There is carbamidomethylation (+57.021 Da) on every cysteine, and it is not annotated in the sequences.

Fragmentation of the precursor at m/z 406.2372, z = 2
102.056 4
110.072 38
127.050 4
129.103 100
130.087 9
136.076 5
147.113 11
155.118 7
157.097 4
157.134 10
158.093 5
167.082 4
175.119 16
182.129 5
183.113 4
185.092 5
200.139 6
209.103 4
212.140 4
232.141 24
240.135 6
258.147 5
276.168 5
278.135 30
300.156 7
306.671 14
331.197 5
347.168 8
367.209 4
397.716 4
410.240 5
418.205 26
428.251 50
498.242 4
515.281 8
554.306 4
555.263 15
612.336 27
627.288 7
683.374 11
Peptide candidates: {"KAPSPPSK": "99%"}
Modifications: none
Molecular formula: C36H62N10O11
Bonds covered: 6 of 7
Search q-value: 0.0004
Protein: Cordon-bleu protein-like 1 (COBLL1, Q53SF7)
Species: Homo sapiens
Order not fixed by the main ion series: P6-S7
Labelled peaks:
y1-H2O+: 129.10
y4+: 428.25
y6+: 612.34
y6++: 306.67
y1+: 147.11
y7+: 683.37
y1-NH3+: 130.09
y5+: 515.28
b2+: 200.14
y4-H2O+: 410.24
b2-H2O+: 182.13
y5++: 258.15
y3+: 331.20
b2-NH3+: 183.11

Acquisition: The sample was obtained from Homo sapiens. Experimental condition: run type: fraction series; material: kidney cortex biopsy, pooled; fraction: gel slice 06. Digest: trypsin. Instrument used: Q Exactive HF.